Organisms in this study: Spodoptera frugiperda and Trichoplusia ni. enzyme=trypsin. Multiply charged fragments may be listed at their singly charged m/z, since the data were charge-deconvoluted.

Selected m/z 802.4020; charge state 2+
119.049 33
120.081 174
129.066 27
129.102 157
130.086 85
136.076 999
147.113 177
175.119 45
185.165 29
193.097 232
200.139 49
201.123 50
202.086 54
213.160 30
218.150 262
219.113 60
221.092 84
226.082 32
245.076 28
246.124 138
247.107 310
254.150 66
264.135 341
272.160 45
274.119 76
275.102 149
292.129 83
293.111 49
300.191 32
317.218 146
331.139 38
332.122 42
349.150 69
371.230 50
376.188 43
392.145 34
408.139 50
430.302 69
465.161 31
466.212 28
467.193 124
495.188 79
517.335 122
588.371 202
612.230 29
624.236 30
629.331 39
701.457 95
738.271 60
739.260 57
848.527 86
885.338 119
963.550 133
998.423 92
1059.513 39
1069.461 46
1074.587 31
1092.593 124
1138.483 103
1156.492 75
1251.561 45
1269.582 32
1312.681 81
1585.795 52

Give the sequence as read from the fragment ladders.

At charge 2+, a precursor m/z of 802.4020 gives a neutral mass of 1602.789 Da.

y ions, from the C-terminus, starting at water plus a proton (19.018):
y1 147.113: +128.095 = K
y2 218.150: +71.037 = A
y3 317.218: +99.068 = V
y4 430.302: +113.084 = L/I
y5 517.335: +87.033 = S
y6 588.371: +71.036 = A
y7 701.457: +113.086 = L/I
y8 848.527: +147.070 = F
y9 963.550: +115.023 = D
y10 1092.593: +129.043 = E
y12 1312.681: +220.088 = maybe G + Y; order not shown
Gap between the last y ion and the whole peptide (MH+): 291.12 = maybe Q + Y; order not shown

b ladder from the N-terminus, baseline proton = 1.007:
b2 292.129: +291.122 = maybe Q + Y; order not shown
b3 349.150: +57.021 = G

Between the cleavages of b 349.150 and y 1092.593, by the precursor mass: 163.06 = Y

These steps get as far as {291.122}GYEDFLASLVAK, leaving the gaps open. Any L could be I.

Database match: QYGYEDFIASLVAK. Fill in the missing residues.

QY accounts for the 291.122 gap (calc. 291.122).
Whole peptide: calculated 1602.793 Da, measured 1602.789.

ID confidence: 99%
Labelled peaks: immonium F 120.08, y1-H2O 129.10, y1-NH3 130.09, immonium Y 136.08, y1 147.11, int LV-CO 185.17, int YG-CO 193.10, y2-H2O 200.14, y2-NH3 201.12, int LV 213.16, y2 218.15, int YG 221.09, int ED 245.08, int IAS-H2O 254.15, a2 264.14, int IAS 272.16, b2-H2O 274.12, b2-NH3 275.10, b2 292.13, int YE 293.11, y3-NH3 300.19, y3 317.22, b3-H2O 331.14, b3-NH3 332.12, b3 349.15, int ASLV 371.23, int DFI 376.19, int EDF 392.15, int YED 408.14, y4 430.30, int GYED 465.16, b4-NH3 495.19, y5 517.34, y6 588.37, b5-NH3 624.24, y7 701.46, b6-H2O 738.27, b6-NH3 739.26, y8 848.53, b7-H2O 885.34, y9 963.55, b8-H2O 998.42, b9-H2O 1069.46, y10-H2O 1074.59, y10 1092.59, b10-H2O 1156.49, b11-H2O 1269.58, y12 1312.68